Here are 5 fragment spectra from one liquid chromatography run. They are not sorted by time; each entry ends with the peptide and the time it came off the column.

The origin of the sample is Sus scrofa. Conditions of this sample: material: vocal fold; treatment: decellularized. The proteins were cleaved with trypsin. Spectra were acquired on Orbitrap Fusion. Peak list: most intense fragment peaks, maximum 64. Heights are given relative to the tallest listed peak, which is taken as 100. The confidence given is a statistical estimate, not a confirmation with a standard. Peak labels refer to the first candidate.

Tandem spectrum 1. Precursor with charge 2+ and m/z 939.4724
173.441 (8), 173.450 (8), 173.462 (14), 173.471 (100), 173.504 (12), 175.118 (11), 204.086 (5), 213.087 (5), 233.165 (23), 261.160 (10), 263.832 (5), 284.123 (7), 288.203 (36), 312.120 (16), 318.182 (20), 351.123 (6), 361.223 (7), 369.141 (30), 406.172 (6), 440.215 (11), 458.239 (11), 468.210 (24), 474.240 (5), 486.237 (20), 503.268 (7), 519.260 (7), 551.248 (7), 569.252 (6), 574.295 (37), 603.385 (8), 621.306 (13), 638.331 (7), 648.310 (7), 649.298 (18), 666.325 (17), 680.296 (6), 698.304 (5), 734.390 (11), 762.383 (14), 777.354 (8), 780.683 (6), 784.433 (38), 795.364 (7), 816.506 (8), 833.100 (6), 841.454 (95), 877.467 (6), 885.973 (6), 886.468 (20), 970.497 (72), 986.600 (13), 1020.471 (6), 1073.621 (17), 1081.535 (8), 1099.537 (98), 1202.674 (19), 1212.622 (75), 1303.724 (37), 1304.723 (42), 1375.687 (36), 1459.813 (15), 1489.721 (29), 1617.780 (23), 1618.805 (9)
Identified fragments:
175.118 y1
233.165 a2
261.160 b2
284.123 EGP internal
288.203 y2
318.182 b3
406.172 GANY internal
486.237 b5-NH3
574.295 y5
638.331 a6
648.310 b6-H2O
649.298 b6-NH3
666.325 b6
762.383 b7-NH3
784.433 y7
841.454 y8
970.497 y9
1020.471 b9-NH3
1081.535 y10-H2O
1099.537 y10
1212.622 y11
1375.687 y12
1489.721 y13
1617.780 y15
Likeliest peptide: FLGANYLEEGPIGNDIR, probability 0.99
RT (min): 97.5

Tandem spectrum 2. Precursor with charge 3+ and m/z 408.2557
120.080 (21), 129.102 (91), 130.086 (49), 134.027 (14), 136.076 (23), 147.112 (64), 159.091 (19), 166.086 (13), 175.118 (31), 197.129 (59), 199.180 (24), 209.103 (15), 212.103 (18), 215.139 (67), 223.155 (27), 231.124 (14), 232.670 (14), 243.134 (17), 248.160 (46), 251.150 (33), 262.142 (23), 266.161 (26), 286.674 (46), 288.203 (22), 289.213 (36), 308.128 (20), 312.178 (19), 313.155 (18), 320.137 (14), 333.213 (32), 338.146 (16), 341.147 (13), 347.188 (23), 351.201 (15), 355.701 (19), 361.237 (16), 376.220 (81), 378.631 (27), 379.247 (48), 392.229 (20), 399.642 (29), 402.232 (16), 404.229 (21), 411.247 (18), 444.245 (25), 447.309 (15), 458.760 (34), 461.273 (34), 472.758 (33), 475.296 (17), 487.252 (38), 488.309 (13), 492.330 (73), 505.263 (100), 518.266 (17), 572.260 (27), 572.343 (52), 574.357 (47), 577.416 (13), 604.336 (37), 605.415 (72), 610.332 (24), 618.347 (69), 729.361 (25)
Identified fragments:
129.102 y1-H2O
130.086 y1-NH3
147.112 y1
248.160 y2
266.161 b2
361.237 b3-H2O
376.220 y4
379.247 b3
487.252 y5-H2O
488.309 b9^2
492.330 b4
505.263 y5
577.416 a5
605.415 b5
618.347 y6
Likeliest peptide: KHILIIEGATK, probability 0.99
RT (min): 26.2

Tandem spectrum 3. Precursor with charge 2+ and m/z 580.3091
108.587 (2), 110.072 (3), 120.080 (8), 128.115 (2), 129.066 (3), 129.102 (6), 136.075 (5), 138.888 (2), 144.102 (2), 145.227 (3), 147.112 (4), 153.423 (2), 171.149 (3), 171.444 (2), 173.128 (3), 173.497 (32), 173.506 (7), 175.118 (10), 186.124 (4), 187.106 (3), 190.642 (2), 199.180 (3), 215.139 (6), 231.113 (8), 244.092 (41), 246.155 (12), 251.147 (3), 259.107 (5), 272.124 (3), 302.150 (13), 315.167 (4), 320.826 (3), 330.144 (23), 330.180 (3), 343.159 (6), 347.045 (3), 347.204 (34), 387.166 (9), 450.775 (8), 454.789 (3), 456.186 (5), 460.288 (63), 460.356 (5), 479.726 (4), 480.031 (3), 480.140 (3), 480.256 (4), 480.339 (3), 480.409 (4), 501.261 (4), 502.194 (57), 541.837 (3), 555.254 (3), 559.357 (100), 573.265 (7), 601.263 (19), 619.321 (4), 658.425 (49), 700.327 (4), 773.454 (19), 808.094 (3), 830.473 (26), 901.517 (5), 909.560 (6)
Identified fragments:
120.080 imm. F
129.066 AG internal
175.118 y1
215.139 LT internal
231.113 a2
244.092 AGD internal
246.155 y2
259.107 b2
272.124 GDV internal
302.150 a3
330.144 b3
330.180 y3-NH3
343.159 AGDV internal
347.204 y3
387.166 b4
460.288 y4
502.194 b5
559.357 y5
573.265 a6
601.263 b6
658.425 y6
700.327 b7
773.454 y7
830.473 y8
901.517 y9
Likeliest peptide: [Gln->pyro-Glu]-QFAGDVVLTAR, probability 0.99
RT (min): 93.3

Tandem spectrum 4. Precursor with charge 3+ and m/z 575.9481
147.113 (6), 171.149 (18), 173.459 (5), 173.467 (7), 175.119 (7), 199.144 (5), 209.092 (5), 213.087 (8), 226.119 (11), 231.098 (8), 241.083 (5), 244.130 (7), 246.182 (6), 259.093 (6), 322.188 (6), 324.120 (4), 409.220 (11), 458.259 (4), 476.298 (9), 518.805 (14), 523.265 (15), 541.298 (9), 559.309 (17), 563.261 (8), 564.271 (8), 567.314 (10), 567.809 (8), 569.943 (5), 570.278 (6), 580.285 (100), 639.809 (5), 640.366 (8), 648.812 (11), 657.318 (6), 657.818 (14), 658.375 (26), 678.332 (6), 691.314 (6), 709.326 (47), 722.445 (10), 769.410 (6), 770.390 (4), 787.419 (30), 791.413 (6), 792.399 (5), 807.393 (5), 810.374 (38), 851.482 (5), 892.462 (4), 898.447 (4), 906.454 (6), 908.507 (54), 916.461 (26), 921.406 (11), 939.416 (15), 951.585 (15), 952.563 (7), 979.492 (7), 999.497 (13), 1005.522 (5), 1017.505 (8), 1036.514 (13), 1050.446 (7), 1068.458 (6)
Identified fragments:
175.119 y1
213.087 ET-H2O internal
231.098 ET internal
241.083 EE-H2O internal
259.093 EE internal
322.188 y2
409.220 y3
458.259 b4
523.265 y4
541.298 b5-H2O
559.309 b5
563.261 y5-NH3
569.943 prec-H2O^3
570.278 prec-NH3^3
580.285 y5
640.366 b6-H2O
658.375 b6
691.314 y6-H2O
709.326 y6
769.410 b7-H2O
770.390 b7-NH3
787.419 b7
810.374 y7
898.447 b8-H2O
916.461 b8
921.406 y8-H2O
939.416 y8
999.497 b9-H2O
1017.505 b9
1050.446 y9-H2O
1068.458 y9
Likeliest peptide: KLSETVEETEGNSFR, probability 0.99
Apparently also in the isolation window: DKGEYTLVVK (2+, m/z 576.32): y1 147.113, b2 244.130, y2 246.182, y6 722.445, b7 807.393, y7 851.482, b8 906.454, y8 908.507, b9 1005.522
RT (min): 34.1

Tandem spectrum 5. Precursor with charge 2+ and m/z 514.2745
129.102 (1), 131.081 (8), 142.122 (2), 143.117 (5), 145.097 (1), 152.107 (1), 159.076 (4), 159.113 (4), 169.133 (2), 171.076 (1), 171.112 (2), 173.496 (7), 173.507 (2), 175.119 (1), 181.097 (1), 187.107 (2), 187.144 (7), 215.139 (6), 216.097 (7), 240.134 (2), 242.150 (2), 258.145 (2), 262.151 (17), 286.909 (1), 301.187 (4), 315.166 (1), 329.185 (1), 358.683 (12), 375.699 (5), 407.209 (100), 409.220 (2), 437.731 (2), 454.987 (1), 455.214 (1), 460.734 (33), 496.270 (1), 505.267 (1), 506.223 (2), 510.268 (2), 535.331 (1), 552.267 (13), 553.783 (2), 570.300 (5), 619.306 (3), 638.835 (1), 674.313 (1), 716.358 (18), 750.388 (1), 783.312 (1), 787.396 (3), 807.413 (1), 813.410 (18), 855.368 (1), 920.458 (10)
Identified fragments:
175.119 y1
187.144 a2
215.139 b2
262.151 y2
358.683 y6^2
407.209 y7^2
455.214 PLED internal
505.267 prec-H2O^2
506.223 y4
552.267 PPLED internal
619.306 y5
716.358 y6
813.410 y7
Likeliest peptide: LTPPLEDSR, probability 0.99
RT (min): 33.2